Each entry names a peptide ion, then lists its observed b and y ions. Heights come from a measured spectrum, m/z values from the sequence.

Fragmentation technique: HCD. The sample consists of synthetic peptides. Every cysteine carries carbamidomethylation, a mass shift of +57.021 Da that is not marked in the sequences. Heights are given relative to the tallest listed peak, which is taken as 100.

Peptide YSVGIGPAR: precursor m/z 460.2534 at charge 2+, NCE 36
175.1190 31 y1
246.1561 5 y2
251.1026 25 b2
343.2088 10 y3
400.2303 57 y4
407.1925 2 b4
513.3143 15 y5
570.3358 100 y6
669.4042 45 y7
756.4363 36 y8

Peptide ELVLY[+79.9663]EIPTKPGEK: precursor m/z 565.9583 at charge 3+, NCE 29
147.1128 10 y1
243.1339 22 b2
342.2024 3 b3
378.7162 23 y7²⁺
430.2296 27 y4
435.2582 3 y8²⁺
558.3246 3 y5
621.2943 41 y10²⁺
677.8364 86 y11²⁺
698.3161 12 b5
727.3705 32 y12²⁺
756.4250 100 y7
869.5091 9 y8
998.5517 3 y9
1241.5813 3 y10

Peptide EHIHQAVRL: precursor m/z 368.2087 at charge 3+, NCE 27
132.1019 3 y1
267.1088 21 b2
288.2030 21 y2
293.6872 3 y5²⁺
323.1588 2 b5²⁺
362.2166 100 y6²⁺
380.1928 14 b3
387.2714 35 y3
418.7587 20 y7²⁺
458.3085 78 y4
486.2621 4 b8²⁺
487.2881 9 y8²⁺
517.2518 7 b4
586.3671 57 y5
723.4260 12 y6
836.5101 2 y7

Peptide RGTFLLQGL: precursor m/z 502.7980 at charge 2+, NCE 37
132.1019 35 y1
189.1234 31 y2
315.1775 2 b3
317.1819 2 y3
462.2459 38 b4
575.3300 100 b5
688.4141 48 b6
816.4727 21 b7
873.4941 9 b8

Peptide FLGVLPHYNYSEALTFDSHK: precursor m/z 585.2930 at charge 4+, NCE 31
147.1128 6 y1
261.1598 33 b2
284.1717 14 y2
317.1532 5 y5²⁺
318.1812 9 b3
367.6770 16 y6²⁺
371.2037 23 y3
417.2496 4 b4
424.2191 9 y7²⁺
459.7376 7 y8²⁺
486.2307 22 y4
521.2795 1 b9²⁺
571.2619 1 y14³⁺
603.6128 5 y15³⁺
633.2991 47 y5
641.3075 3 y16³⁺
693.3375 6 y18³⁺
710.8484 2 b12²⁺
734.3468 100 y6
746.3670 1 b13²⁺
787.8597 3 y13²⁺
847.4308 34 y7
856.3892 7 y14²⁺
904.9156 24 y15²⁺
918.4680 23 y8
961.4576 5 y16²⁺
1047.5105 12 y9
1134.5426 7 y10
1204.6150 3 b10
1297.6060 1 y11

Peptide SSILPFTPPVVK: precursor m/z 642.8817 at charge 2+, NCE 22
147.1128 1 y1
246.1812 1 y2
288.1554 54 b3
401.2395 39 b4
442.7657 38 y8²⁺
498.2922 1 b5
499.3077 18 y9²⁺
539.3552 7 y5
640.4028 3 y6
746.4083 2 b7
787.4713 3 y7
884.5240 100 y8
997.6081 5 y9

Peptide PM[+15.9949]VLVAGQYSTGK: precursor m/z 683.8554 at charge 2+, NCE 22
245.0954 8 b2
344.1638 7 b3
457.2479 7 b4
556.3163 7 b5
627.3535 4 b6
683.3359 100 y6
740.3574 7 y7
811.3945 10 y8
910.4629 8 y9
1023.5469 5 y10
1122.6154 6 y11

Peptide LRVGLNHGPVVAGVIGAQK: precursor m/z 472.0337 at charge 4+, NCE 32
147.1128 14 y1
258.6606 14 y5²⁺
275.1714 11 y2
346.2085 9 y3
395.7378 7 b7²⁺
403.2299 93 y4
405.2437 1 b12³⁺
424.2485 46 b8²⁺
472.7749 28 b9²⁺
516.3140 63 y5
522.3091 100 b10²⁺
571.8433 59 b11²⁺
607.3618 26 b12²⁺
615.3824 10 y6
635.8726 94 b13²⁺
653.4093 6 b6
672.4039 24 y7
685.4068 14 b14²⁺
743.4410 9 y8
790.4683 10 b7
847.4897 10 b8

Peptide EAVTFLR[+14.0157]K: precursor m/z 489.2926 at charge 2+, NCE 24
147.1128 5 y1
201.0870 50 b2
289.1947 2 y4²⁺
300.1554 15 b3
317.2296 7 y2
339.7185 24 y5²⁺
389.2527 60 y6²⁺
401.2031 6 b4
424.7713 23 y7²⁺
430.3136 20 y3
577.3820 41 y4
678.4297 100 y5
777.4981 34 y6
831.4723 6 b7
848.5353 2 y7